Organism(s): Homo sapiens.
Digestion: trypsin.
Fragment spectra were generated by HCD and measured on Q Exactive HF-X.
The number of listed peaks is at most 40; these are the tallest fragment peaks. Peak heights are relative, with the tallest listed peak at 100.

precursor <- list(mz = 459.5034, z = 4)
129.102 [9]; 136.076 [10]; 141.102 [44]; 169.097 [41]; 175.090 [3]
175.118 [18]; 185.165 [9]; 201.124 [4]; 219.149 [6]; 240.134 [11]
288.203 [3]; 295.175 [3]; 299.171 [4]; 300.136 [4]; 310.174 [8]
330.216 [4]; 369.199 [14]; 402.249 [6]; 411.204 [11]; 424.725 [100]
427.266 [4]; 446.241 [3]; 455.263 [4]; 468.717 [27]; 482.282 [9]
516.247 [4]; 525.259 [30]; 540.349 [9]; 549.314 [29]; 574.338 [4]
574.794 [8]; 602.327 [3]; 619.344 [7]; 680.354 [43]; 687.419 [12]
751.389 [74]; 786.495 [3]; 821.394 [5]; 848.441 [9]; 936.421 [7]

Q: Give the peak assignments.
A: 175.118 (y1), 369.199 (y3), 482.282 (y4), 619.344 (y5), 310.174 (y5(2+)), 821.394 (y7), 411.204 (y7(2+)), 936.421 (y8), 468.717 (y8(2+)), 525.259 (y9(2+)), 574.794 (y10(2+)), 540.349 (b6), 687.419 (b7), 141.102 (b3-H2O(2+)), 299.171 (internal GLGA)

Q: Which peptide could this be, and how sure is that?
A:
- LKGLGAFVIDSDHLGHR (confidence 0.99)
Looks chimeric with: APAMFNIR, charge 2, m/z 460.24; its peaks: 169.097 (b2), 240.134 (b3), 288.203 (y2), 402.249 (y3), 549.314 (y4), 680.354 (y5), 751.389 (y6), 848.441 (y7)